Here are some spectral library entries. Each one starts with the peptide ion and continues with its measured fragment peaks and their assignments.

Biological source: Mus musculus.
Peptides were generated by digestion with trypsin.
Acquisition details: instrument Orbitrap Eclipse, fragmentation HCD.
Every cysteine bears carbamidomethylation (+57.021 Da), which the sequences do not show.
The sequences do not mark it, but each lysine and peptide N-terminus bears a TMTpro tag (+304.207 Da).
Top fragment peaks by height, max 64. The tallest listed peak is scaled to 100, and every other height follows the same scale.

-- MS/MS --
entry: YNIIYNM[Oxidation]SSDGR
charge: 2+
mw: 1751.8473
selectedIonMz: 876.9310
m/z intensité attribution
111.61 6
113.26 5
135.25 5
136.08 23 imm Y
137.43 5
138.05 6
141.27 6
155.63 6
156.80 6
158.09 15 y1-NH3
159.53 6
161.36 6
175.12 18 y1
180.77 6
181.60 100
193.06 6
198.09 6
200.14 7
215.11 9 y2-NH3
225.05 8
230.17 15
232.14 97 y2
243.46 6
244.31 6
245.92 6
257.95 7
303.91 7
305.21 15 whole tag
323.22 9
347.17 12 y3
418.30 40
434.20 11 y4
440.28 9 a1
451.32 10
468.28 29 b1
521.23 8 y5
554.32 12 a2
582.32 36 b2
604.27 11 y6-CH4SO
644.40 17
667.41 16 a3
695.40 39 b3
734.24 9
777.72 8
791.96 8
808.49 22 b4
825.62 8
844.93 26 parent-CH4SO++
881.37 11 y8-CH4SO
966.56 9
1177.72 8
1221.58 10 y11-CH4SO
1296.35 8
1516.71 16
1527.72 11
1532.73 17
1533.74 46
Confidence: 0.99